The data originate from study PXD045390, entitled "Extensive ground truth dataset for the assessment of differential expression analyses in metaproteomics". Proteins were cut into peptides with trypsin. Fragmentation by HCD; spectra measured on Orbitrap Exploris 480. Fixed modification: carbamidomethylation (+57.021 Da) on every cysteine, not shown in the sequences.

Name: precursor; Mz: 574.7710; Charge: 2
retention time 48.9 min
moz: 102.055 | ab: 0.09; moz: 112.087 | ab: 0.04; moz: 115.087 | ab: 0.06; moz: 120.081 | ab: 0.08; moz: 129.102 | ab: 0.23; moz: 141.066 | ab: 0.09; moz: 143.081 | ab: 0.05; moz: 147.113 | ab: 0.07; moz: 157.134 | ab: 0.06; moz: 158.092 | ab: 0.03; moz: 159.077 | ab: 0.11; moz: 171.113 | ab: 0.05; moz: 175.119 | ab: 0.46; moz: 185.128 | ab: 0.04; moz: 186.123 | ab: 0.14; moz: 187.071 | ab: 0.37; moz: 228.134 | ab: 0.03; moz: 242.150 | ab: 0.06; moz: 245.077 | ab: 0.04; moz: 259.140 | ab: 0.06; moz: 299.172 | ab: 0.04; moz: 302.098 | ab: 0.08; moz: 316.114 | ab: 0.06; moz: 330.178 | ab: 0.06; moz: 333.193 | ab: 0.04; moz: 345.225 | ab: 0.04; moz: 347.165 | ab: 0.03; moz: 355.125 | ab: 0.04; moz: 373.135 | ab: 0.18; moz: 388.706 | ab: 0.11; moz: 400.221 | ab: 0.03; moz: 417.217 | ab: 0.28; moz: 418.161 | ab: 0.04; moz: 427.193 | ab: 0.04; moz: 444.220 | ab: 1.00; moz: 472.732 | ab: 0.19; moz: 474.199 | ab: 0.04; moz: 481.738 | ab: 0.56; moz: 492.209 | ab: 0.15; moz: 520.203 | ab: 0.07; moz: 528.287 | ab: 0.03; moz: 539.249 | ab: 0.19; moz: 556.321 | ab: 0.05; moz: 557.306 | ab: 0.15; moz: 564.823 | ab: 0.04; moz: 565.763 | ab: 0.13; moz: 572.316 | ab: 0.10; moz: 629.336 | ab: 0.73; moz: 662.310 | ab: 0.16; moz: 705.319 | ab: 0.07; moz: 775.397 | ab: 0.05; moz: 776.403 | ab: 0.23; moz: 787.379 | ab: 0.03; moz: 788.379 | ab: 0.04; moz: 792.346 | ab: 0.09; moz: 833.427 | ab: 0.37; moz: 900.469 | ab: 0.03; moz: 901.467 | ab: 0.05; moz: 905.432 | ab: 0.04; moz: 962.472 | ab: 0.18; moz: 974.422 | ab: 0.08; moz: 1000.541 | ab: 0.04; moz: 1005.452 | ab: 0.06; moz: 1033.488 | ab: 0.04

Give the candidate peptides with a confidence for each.
ADEGFGKPGDR
How sure: very strong, 99%
Other candidates: none found

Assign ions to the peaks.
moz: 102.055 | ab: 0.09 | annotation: E immonium; moz: 112.087 | ab: 0.04 | annotation: R-NH3 immonium; moz: 115.087 | ab: 0.06 | annotation: n/a; moz: 120.081 | ab: 0.08 | annotation: F immonium; moz: 129.102 | ab: 0.23 | annotation: n/a; moz: 141.066 | ab: 0.09 | annotation: n/a; moz: 143.081 | ab: 0.05 | annotation: n/a; moz: 147.113 | ab: 0.07 | annotation: n/a; moz: 157.134 | ab: 0.06 | annotation: n/a; moz: 158.092 | ab: 0.03 | annotation: y1-NH3+; moz: 159.077 | ab: 0.11 | annotation: a2+; moz: 171.113 | ab: 0.05 | annotation: n/a; moz: 175.119 | ab: 0.46 | annotation: y1+; moz: 185.128 | ab: 0.04 | annotation: n/a; moz: 186.123 | ab: 0.14 | annotation: internal GK; moz: 187.071 | ab: 0.37 | annotation: b2+; moz: 228.134 | ab: 0.03 | annotation: n/a; moz: 242.150 | ab: 0.06 | annotation: n/a; moz: 245.077 | ab: 0.04 | annotation: internal DE; moz: 259.140 | ab: 0.06 | annotation: n/a; moz: 299.172 | ab: 0.04 | annotation: n/a; moz: 302.098 | ab: 0.08 | annotation: internal DEG; moz: 316.114 | ab: 0.06 | annotation: b3+; moz: 330.178 | ab: 0.06 | annotation: n/a; moz: 333.193 | ab: 0.04 | annotation: internal FGK; moz: 345.225 | ab: 0.04 | annotation: n/a; moz: 347.165 | ab: 0.03 | annotation: y3+; moz: 355.125 | ab: 0.04 | annotation: b4-H2O+; moz: 373.135 | ab: 0.18 | annotation: b4+; moz: 388.706 | ab: 0.11 | annotation: y7++; moz: 400.221 | ab: 0.03 | annotation: n/a; moz: 417.217 | ab: 0.28 | annotation: y8++; moz: 418.161 | ab: 0.04 | annotation: n/a; moz: 427.193 | ab: 0.04 | annotation: y4-NH3+; moz: 444.220 | ab: 1.00 | annotation: y4+; moz: 472.732 | ab: 0.19 | annotation: y9-H2O++; moz: 474.199 | ab: 0.04 | annotation: n/a; moz: 481.738 | ab: 0.56 | annotation: y9++; moz: 492.209 | ab: 0.15 | annotation: a5+; moz: 520.203 | ab: 0.07 | annotation: b5+; moz: 528.287 | ab: 0.03 | annotation: n/a; moz: 539.249 | ab: 0.19 | annotation: y10++; moz: 556.321 | ab: 0.05 | annotation: n/a; moz: 557.306 | ab: 0.15 | annotation: n/a; moz: 564.823 | ab: 0.04 | annotation: n/a; moz: 565.763 | ab: 0.13 | annotation: precursor-H2O++; moz: 572.316 | ab: 0.10 | annotation: y5+; moz: 629.336 | ab: 0.73 | annotation: y6+; moz: 662.310 | ab: 0.16 | annotation: n/a; moz: 705.319 | ab: 0.07 | annotation: b7+; moz: 775.397 | ab: 0.05 | annotation: n/a; moz: 776.403 | ab: 0.23 | annotation: y7+; moz: 787.379 | ab: 0.03 | annotation: n/a; moz: 788.379 | ab: 0.04 | annotation: n/a; moz: 792.346 | ab: 0.09 | annotation: n/a; moz: 833.427 | ab: 0.37 | annotation: y8+; moz: 900.469 | ab: 0.03 | annotation: n/a; moz: 901.467 | ab: 0.05 | annotation: n/a; moz: 905.432 | ab: 0.04 | annotation: n/a; moz: 962.472 | ab: 0.18 | annotation: y9+; moz: 974.422 | ab: 0.08 | annotation: b10+; moz: 1000.541 | ab: 0.04 | annotation: n/a; moz: 1005.452 | ab: 0.06 | annotation: n/a; moz: 1033.488 | ab: 0.04 | annotation: n/a

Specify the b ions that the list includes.
b2, b3, b4, b5, b7 and b10.